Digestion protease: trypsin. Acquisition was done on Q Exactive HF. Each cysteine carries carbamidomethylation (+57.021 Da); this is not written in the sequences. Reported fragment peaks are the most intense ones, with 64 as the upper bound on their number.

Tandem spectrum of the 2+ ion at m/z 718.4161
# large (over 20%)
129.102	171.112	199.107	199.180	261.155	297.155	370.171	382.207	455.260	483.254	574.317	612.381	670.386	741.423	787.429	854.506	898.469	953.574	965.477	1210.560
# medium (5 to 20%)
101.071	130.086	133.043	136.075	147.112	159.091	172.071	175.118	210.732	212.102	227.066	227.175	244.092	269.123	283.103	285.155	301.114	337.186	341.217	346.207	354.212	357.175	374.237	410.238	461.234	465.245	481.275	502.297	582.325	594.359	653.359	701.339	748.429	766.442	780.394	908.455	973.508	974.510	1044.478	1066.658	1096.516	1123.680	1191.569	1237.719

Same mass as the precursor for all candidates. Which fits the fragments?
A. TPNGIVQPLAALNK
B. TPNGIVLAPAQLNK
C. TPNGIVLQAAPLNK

B, namely TPNGIVLAPAQLNK.

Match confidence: very high, 99%
Annotation: {"y(1)": 147.11, "y(2)": 261.16, "y(3)": 374.24, "y(4)": 502.30, "y(6)": 670.39, "y(7)": 741.42, "y(8)": 854.51, "y(9)": 953.57, "y(10)": 1066.66, "y(11)": 1123.68, "y(12)": 1237.72, "b(2)": 199.11, "b(4)": 370.17, "b(5)": 483.25, "b(6)": 582.33, "b(8)": 766.44, "y(1)-H2O": 129.10, "y(1)-NH3": 130.09, "y(6)-NH3": 653.36, "b(5)-H2O": 465.25, "b(8)-H2O": 748.43, "a(2)": 171.11, "a(3)": 285.16, "a(5)": 455.26, "NG internal": 172.07, "PN internal": 212.10, "PNG internal": 269.12, "PAQ internal": 297.16, "PNGI internal": 382.21, "PAQL internal": 410.24, "PNGIV internal": 481.28, "PNGIVL internal": 594.36, "imm Q": 101.07}
Another precursor seems to contribute: IINMGQYNLTNR (2+, m/z 718.87): y(1) 175.12, b(2) 227.18, b(3) 341.22, y(6) 780.39, y(7) 908.46, y(8) 965.48, y(9) 1096.52, y(10) 1210.56